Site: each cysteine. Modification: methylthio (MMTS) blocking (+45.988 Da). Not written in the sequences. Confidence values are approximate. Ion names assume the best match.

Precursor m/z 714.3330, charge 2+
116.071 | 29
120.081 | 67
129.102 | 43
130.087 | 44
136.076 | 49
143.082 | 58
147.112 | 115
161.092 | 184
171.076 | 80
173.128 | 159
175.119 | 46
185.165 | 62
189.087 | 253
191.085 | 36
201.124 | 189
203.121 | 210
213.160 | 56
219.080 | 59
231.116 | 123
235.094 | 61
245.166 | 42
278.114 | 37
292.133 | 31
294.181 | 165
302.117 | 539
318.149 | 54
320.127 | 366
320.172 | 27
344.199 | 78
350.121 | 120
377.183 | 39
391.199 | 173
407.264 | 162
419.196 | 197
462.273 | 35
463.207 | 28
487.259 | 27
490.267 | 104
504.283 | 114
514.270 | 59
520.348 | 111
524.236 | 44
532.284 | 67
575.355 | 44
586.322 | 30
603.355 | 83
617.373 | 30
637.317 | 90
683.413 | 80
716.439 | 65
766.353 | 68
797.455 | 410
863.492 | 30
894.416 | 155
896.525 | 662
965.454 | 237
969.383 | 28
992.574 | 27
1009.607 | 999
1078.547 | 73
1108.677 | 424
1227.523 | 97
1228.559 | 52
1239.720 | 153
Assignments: 965.454 [y8], 201.124 [b2], 173.128 [a2], 894.416 [y7], 350.121 [b3], 1227.523 [y10], 637.317 [y5], 1078.547 [y9], 766.353 [y6], 175.119 [y1], 524.236 [y4], 463.207 [b4]
First choice: SLCLAQEICSLR (99%)
PTMs: only the fixed ones
Elemental formula: C57H102N16O18S4
Calculated mass: 1426.6441 Da
Explained intensity: 16%
Bond coverage: 8 of 11
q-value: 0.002
Precursor neutral mass: 1426.651 Da
Likely interfering peptide: TSMVLVNYLLFK (2+), giving 147.112 [y1], 189.087 [b2], 294.181 [y2], 320.127 [b3], 407.264 [y3], 419.196 [b4], 520.348 [y4], 532.284 [b5], 683.413 [y5], 797.455 [y6], 896.525 [y7], 1009.607 [y8], 1108.677 [y9], 1239.720 [y10]

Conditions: Biological source: Rattus norvegicus. Experimental condition: strain: BXH6 recombinant inbred; material: liver; genotype: Tuft1 nonsense mutant. For digestion, trypsin was used. MS/MS on Orbitrap Exploris 480, fragmentation by HCD.